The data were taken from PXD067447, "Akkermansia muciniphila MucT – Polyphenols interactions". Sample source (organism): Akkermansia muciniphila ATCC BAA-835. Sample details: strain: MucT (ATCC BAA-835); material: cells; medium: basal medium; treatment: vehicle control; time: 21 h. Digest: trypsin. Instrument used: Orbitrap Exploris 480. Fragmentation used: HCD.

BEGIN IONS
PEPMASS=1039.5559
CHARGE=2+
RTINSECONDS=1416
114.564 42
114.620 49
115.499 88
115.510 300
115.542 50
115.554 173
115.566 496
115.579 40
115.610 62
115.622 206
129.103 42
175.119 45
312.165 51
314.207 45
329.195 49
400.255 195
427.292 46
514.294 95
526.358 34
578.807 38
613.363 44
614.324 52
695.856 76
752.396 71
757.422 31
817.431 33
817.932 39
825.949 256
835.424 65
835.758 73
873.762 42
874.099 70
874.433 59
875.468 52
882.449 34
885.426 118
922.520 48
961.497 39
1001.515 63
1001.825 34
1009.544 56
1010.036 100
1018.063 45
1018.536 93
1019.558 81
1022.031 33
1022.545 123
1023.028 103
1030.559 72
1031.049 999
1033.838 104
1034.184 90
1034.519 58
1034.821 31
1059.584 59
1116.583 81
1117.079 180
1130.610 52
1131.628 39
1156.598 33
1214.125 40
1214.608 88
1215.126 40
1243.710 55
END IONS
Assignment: NAIEHNRLAHAYLFVGPR (confident, 99%)
PTMs: none
Chemical formula: C94H144N30O24
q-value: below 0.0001
Order taken from the database: N1-E4, N6-R7, F14-V15, G16-P17
Ion assignments: 1031.049 = precursor-NH3++ | 825.949 = y14++ | 1019.558 = b9 | 695.856 = b12++ | 1030.559 = precursor-H2O++ | 752.396 = b13++ | 835.424 = b7 | 1001.515 = b9-H2O | 1059.584 = y9 | 1243.710 = y11 | 614.324 = b11++ | 1130.610 = y10 | 875.468 = b15++ | 312.165 = y3-NH3 | 329.195 = y3 | 922.520 = y8 | 175.119 = y1 | 817.932 = b14-NH3++ isotope | 578.807 = b10++ | 1156.598 = b10 | 817.431 = b14-NH3++ | 757.422 = y13++